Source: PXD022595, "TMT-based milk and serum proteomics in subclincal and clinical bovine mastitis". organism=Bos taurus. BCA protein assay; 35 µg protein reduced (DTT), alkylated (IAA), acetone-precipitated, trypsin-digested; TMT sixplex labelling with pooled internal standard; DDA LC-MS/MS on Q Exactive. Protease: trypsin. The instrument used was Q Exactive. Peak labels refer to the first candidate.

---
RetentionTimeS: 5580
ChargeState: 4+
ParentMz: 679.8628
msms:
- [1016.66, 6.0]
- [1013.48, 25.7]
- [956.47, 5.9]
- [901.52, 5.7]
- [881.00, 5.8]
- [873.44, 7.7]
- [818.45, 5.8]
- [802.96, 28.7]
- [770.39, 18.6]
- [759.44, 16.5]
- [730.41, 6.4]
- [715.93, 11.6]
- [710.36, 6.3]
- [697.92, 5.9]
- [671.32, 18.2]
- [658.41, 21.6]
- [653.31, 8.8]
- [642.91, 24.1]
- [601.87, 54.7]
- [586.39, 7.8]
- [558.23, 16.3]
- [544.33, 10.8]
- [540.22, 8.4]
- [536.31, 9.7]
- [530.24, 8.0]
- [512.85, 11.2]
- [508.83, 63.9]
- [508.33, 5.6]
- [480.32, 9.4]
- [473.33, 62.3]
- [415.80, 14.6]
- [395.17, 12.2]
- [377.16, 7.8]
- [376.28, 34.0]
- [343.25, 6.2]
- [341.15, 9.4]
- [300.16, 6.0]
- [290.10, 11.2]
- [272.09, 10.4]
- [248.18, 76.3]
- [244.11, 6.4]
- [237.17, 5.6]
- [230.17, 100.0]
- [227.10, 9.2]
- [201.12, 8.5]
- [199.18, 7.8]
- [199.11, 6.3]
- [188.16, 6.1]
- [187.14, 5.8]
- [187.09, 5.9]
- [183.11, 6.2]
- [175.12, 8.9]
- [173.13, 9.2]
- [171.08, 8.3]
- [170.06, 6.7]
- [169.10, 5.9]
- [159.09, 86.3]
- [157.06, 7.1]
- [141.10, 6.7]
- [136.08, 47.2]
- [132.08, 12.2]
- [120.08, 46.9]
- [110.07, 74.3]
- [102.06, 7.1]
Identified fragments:
376.28: y1 +K[+229.1629]
473.33: y2 +P
237.17: y2 2+
415.80: y3 2+ +K[+229.1629]
480.32: y4 2+ +E
1016.66: y5 +G
508.83: y5 2+
601.87: y6 2+ +W
658.41: y7 2+ +L
715.93: y8 2+ +D
759.44: y9 2+ +S
802.96: y10 2+ +S
881.00: y12 2+ +GV
395.17: b4
558.23: b5 +Y
671.32: b6 +L
770.39: b7 +V
956.47: b8 +W
1013.48: b9 +G
377.16: b4-H2O
540.22: b5-H2O
653.31: b6-H2O
102.06: a1
530.24: a5
244.11: int. WG
272.09: int. SSD-H2O
290.10: int. SSD
544.33: int. GEK[+229.1629]
730.41: int. WGEK[+229.1629]
110.07: Imm-H
136.08: Imm-Y
159.09: Imm-W
230.17: intact tag
Likeliest peptide: EGAHYLVWGVSSDLWGEK[+229.1629]PK[+229.1629]
Estimated confidence: highly likely
Modifications: a TMT 6/10/11-plex tag on K18 and a TMT 6/10/11-plex tag on K20; Chemical formula: C121[13C]8H192N28[15N]2O34; Calculated mass: 2715.4426 Da; Mass error: -7.6 ppm; Backbone bonds with an ion: 16 of 19; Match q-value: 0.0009; Source protein: Complement C3 (C3, Q2UVX4); Order not fixed by the main ion series: E1-H4